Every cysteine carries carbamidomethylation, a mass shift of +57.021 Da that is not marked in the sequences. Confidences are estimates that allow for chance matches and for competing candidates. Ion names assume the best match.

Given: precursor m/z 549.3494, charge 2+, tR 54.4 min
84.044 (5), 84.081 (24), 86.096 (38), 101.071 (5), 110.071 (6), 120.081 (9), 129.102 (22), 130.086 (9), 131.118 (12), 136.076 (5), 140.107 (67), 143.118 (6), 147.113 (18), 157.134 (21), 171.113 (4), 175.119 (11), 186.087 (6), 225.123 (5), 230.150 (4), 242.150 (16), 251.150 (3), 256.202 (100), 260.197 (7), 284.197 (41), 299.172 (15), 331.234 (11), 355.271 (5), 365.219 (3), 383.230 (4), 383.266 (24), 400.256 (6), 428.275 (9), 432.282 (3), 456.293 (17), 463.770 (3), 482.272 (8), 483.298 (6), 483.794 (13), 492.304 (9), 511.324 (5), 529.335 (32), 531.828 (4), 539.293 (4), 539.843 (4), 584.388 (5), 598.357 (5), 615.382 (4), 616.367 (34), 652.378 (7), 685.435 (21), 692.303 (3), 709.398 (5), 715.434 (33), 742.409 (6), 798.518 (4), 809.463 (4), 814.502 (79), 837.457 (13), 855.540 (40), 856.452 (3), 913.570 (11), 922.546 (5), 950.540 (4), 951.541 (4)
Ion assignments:
147.113  y1 +K
331.234  y2 +K(+56.03)
432.282  y3 +T
529.335  y4 +P
616.367  y5 +S
715.434  y6 +V
814.502  y7 +V
913.570  y8 +V
284.197  b2 +K(+56.03)V
383.266  b3 +V
129.102  y1-H2O
130.086  y1-NH3
511.324  y4-H2O
598.357  y5-H2O
157.134  a1
256.202  a2
355.271  a3
365.219  internal-PTK(+56.03)-H2O
383.230  internal-PTK(+56.03)
84.081  imm K-NH3
Peptide: K(+56.03)VVVSPTK(+56.03)K
Estimated confidence: 0.90
Calculated monoisotopic mass: 1096.6856 Da
Precursor mass error: -1.2 ppm
Bond coverage: 8 of 8
From protein: Nucleolin (NCL, P19338)
Measured neutral mass: 1096.684 Da

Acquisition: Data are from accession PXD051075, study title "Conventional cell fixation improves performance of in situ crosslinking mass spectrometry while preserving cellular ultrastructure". The study covers Escherichia coli and Homo sapiens. Live, formaldehyde-fixed or fixed+permeabilized A549 cells labeled with 1 mM NHS ester for 30 min, Tris-quenched, formaldehyde reversed by boiling, SP3 cleanup, trypsin digest, C18 ZipTip; nanoLC C18 50 cm, Orbitrap Eclipse DDA stepped HCD. Conditions of this sample: strain: A549; material: cells; treatment: 4% formaldehyde fixation; dose: 1 mM labeling reagent; time: 30 min labeling; medium: Ham's F-12K with 10% FBS. The protease here was trypsin. Instrument: Orbitrap Eclipse (fragmentation by HCD).